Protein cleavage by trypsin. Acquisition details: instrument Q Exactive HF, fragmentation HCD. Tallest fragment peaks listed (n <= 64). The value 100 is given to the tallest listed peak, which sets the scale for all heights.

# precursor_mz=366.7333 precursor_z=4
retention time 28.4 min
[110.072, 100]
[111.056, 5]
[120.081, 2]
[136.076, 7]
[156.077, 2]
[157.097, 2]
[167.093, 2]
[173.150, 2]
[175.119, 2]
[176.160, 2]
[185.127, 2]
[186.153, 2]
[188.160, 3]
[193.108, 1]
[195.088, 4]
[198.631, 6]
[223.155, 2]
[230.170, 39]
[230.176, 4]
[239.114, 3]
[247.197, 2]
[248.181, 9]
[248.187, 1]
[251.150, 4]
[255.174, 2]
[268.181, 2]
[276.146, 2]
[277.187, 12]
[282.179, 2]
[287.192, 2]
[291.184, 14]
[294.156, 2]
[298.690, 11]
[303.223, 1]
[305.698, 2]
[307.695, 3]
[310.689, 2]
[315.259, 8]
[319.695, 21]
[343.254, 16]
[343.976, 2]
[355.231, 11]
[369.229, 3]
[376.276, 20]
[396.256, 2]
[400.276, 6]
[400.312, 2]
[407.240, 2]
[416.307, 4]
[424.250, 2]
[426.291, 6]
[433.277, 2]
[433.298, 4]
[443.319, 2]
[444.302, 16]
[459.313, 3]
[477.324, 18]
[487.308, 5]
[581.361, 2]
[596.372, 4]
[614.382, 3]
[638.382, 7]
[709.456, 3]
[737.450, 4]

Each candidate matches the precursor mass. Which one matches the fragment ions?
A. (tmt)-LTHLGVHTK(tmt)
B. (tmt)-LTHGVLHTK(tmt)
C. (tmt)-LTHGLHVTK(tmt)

B, that is, (tmt)-LTHGVLHTK(tmt).

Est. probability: 0.99
Interpreted peaks: 110.072 imm(H), 157.097 GV internal, 167.093 HG-CO internal, 195.088 HG internal, 223.155 LH-CO internal, 230.170 whole tag, 239.114 TH internal, 251.150 LH internal, 282.179 b3-H2O 2+, 291.184 b3 2+, 294.156 HGV internal, 298.690 y3-H2O 2+, 307.695 y3 2+, 310.689 b4-H2O 2+, 315.259 a1, 319.695 b4 2+, 343.254 b1, 355.231 y4-H2O 2+, 369.229 b5 2+, 376.276 y1, 407.240 HGVL internal, 416.307 a2, 426.291 b2-H2O, 433.277 y6-H2O 2+, 444.302 b2, 459.313 y2-H2O, 477.324 y2, 581.361 b3, 596.372 y3-H2O, 614.382 y3, 638.382 b4, 709.456 y4-H2O, 737.450 b5